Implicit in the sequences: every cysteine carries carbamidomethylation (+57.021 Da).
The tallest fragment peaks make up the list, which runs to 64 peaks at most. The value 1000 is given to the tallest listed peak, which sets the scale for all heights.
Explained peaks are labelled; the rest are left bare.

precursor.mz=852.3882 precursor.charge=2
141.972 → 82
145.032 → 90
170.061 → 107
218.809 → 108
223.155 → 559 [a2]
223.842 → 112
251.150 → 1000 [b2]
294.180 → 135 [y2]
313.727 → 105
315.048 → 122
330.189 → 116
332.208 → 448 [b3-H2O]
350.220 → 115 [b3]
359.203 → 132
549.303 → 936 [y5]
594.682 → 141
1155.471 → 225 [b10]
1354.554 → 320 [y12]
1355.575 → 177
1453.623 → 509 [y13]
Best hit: HLVCNADESEPGTFK
Certainty: 90%
Mods: only the fixed ones; Molecular formula: C72H110N20O26S; Calculated monoisotopic mass: 1702.7621 Da; Mass error: -0.1 ppm; Matched intensity: 77%; Backbone bonds with an ion: 4 of 14; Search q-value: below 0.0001; Protein: NADH-quinone oxidoreductase subunit F (nuoF, A5FKK2); Taxon: Flavobacterium johnsoniae; Precursor neutral mass: 1702.762 Da; Order not shown by the fragments: H1-L2, C4-E10, P11-T13, F14-K15

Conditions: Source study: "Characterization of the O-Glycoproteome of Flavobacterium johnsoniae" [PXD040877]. Species: Flavobacterium johnsoniae UW101. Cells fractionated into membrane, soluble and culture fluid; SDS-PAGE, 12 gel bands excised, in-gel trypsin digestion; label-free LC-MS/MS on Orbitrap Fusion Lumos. Conditions of this sample: strain: UW101; extract: SDS-PAGE gel bands, trypsin digest. Peptides were produced with trypsin as the protease. Acquisition instrument: Orbitrap Fusion Lumos.